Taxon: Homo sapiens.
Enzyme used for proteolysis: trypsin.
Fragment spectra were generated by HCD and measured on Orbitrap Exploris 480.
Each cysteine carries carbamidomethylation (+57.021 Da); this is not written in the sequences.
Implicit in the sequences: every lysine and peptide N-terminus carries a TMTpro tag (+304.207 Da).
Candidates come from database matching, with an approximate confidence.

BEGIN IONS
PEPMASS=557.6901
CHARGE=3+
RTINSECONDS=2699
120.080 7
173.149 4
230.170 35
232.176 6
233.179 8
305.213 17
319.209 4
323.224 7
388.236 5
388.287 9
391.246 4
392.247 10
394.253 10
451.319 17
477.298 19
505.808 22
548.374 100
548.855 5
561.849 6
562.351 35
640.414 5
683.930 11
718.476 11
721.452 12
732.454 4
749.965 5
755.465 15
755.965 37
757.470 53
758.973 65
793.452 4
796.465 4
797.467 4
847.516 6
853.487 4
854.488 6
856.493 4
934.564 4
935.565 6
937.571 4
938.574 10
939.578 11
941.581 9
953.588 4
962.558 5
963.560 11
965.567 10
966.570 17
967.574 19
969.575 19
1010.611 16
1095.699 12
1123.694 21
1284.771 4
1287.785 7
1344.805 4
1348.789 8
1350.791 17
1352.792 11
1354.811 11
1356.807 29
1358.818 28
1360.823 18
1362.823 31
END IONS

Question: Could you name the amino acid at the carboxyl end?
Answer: Lysine, symbol K.

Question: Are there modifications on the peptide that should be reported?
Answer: The answer is no.

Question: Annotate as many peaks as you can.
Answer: y1 +K (451.319), y2 +P (548.374), y4 +GI (718.476), y5 +E (847.516), y6^2 +K (640.414), b1 +S (392.247), b3 +KE (953.588), b3^2 (477.298), b4 +G (1010.611), b4^2 (505.808), b5 +I (1123.694), b5^2 (562.351), a5 (1095.699), internal-KEGI (732.454), tag ion (305.213)

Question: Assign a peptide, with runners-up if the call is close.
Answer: SKEGIPK (almost certain, 99%)

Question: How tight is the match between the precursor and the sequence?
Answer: The theoretical value, m/z 557.6922, yields a relative error of -3.8 ppm.